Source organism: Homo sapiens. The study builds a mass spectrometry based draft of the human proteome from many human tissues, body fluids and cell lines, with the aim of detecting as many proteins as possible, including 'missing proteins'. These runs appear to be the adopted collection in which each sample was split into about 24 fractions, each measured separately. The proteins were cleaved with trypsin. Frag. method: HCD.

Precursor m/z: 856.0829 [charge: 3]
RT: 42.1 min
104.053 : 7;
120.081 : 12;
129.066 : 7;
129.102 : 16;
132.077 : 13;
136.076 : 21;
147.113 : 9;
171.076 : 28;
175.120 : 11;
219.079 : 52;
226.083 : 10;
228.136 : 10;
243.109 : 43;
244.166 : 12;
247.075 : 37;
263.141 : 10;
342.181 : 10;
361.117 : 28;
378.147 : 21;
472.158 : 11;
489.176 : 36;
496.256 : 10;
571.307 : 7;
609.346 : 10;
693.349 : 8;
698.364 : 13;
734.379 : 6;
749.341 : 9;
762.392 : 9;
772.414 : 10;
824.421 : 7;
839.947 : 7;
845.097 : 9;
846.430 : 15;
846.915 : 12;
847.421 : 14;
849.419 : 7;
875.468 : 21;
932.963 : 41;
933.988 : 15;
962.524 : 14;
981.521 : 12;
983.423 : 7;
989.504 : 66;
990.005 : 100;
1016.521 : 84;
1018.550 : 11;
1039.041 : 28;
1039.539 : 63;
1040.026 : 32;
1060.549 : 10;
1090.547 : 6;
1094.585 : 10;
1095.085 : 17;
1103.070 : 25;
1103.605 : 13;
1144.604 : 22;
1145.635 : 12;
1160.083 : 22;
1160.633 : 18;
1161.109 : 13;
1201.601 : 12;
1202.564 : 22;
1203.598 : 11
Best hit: DMNQVLDAYENKKPFYLYTGR via the M+1 peak
Confidence: 90%
Molecular formula: C116H173N29O35S; Bonds covered: 13 of 20; Protein's organism: Homo sapiens; Residues whose order the peaks leave open: D1-M2, Y9-K12, P14-F15, Y18-G20
Annotated peaks:
y1: 175.120
y4: 496.256
y5: 609.346
y6: 772.414
y8: 1016.521
y9: 1144.604
y13++: 839.947
y14++: 875.468
y15++: 932.963
y16++: 989.504
y17++: 1039.041
y18++: 1103.070
y19++: 1160.083
b2: 247.075
b3: 361.117
b4: 489.176
b4-NH3: 472.158
a2: 219.079
internal QV: 228.136
internal NQ: 243.109
imm M: 104.053
imm F: 120.081
imm Y: 136.076
y16++ iso1: 990.005
y17++ iso1: 1039.539